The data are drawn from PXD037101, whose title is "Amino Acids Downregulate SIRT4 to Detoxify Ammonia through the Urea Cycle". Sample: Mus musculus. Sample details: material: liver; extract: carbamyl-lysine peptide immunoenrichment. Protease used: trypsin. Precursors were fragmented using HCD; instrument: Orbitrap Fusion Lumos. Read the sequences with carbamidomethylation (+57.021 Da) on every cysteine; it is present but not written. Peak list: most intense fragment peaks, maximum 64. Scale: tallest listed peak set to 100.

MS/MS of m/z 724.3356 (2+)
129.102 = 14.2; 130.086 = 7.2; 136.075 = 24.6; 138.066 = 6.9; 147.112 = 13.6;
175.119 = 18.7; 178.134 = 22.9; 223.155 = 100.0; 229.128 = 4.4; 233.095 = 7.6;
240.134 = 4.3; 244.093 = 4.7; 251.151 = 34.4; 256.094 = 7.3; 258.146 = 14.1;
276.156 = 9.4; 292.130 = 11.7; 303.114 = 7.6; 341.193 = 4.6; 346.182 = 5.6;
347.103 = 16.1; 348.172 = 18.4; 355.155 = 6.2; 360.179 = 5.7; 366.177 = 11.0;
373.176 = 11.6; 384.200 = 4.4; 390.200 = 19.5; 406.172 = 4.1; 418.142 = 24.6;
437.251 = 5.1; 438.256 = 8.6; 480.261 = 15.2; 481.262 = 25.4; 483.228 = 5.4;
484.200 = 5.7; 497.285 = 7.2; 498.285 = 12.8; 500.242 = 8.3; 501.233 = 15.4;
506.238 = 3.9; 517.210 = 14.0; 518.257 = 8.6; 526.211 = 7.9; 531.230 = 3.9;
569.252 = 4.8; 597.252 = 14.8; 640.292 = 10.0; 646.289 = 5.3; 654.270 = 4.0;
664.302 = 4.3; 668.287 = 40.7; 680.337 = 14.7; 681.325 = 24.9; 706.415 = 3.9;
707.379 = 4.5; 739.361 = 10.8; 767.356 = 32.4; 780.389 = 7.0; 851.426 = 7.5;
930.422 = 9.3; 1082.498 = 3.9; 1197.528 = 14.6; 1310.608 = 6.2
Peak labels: 129.10 y1-H2O, 130.09 y1-NH3, 136.08 imm Y, 147.11 y1, 223.16 a2, 244.09 int(NE), 251.15 b2, 258.15 y2-H2O, 276.16 y2, 292.13 int(YQ), 303.11 int(CAA), 347.10 int(DCA), 348.17 b3-H2O, 366.18 b3, 373.18 y3-NH3, 390.20 y3, 406.17 int(YQN), 418.14 int(DCAA), 500.24 y4-H2O, 501.23 y4-NH3, 518.26 y4, 526.21 b4, 569.25 a5, 597.25 b5, 640.29 a6, 664.30 y5-NH3, 668.29 b6, 681.33 y5, 739.36 a7, 767.36 b7, 780.39 y6, 851.43 y7, 930.42 b8, 1082.50 y9, 1197.53 y10, 1310.61 y11
Peptide: HIDCAAVYQNEK, 99%
Modified residues: only the fixed ones
Molecular formula: C61H94N18O21S
Monoisotopic mass: 1446.6562 Da
Error: +0.3 ppm
Matched intensity: 71%
Cleavages seen: 11 of 11
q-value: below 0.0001
From protein: Akr1c20 protein (Akr1c20, Q8VC77)
Protein's organism: Mus musculus
Measured neutral mass: 1446.657 Da
Residues whose order the peaks leave open: none